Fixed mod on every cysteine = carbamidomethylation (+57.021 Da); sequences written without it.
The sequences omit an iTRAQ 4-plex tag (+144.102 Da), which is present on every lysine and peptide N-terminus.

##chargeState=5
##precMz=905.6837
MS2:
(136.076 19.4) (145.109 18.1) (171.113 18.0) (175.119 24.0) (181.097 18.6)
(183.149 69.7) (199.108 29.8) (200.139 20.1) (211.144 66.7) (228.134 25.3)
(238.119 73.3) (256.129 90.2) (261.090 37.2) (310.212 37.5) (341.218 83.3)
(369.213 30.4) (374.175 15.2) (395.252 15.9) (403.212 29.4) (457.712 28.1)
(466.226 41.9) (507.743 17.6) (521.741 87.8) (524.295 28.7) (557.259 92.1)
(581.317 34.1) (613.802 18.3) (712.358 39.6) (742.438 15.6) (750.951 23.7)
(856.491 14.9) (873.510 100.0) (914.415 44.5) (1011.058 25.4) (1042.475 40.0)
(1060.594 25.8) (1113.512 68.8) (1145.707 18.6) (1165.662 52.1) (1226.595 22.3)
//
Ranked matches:
* HLEGMSDQAIMELNLPTGIPIVYELDQNLKPTKPMR: 0.90
Formula: C192[13C]9H331N50[15N]3O58S3; Monoisotopic mass: 4523.3956 Da; Error: -3.0 ppm; Intensity explained: 96%; Observed mass: 4523.382 Da; Residues the ladder does not order: H1-L2, S6-D7, M11-I19, P20-I21, Y23-D26, Q27-L29, P31-K33, P34-M35
Assignments:
873.510,y6
557.259,b9^2
256.129,internal PTG
521.741,b8^2
341.218,internal LNL
238.119,internal PTG-H2O
183.149,internal LP-CO
1113.512,b9
211.144,internal LP
1165.662,y17^2
914.415,b7
1042.475,b8
712.358,b5
310.212,internal PIV
261.090,internal ME
581.317,b4
369.213,internal LPTG
199.108,internal PT
403.212,y3
524.295,b3
457.712,b7^2
1060.594,y15^2
1011.058,y14^2
228.134,internal LN
175.119,y1
750.951,y10^2
1226.595,b10
200.139,internal LN-CO
136.076,imm. Y
1145.707,y7
181.097,internal PT-H2O
613.802,b10^2
145.109,cleaved tag
171.113,internal GI
395.252,b2
742.438,y10-NH3^2
374.175,internal IME
856.491,y6-NH3

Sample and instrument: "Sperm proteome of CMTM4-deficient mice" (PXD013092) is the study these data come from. The sample material stems from Mus musculus. Conditions of this sample: material: sperm; itraq mix: Cmtm4 knockout and wild type. Protease: trypsin. The data come from Q Exactive.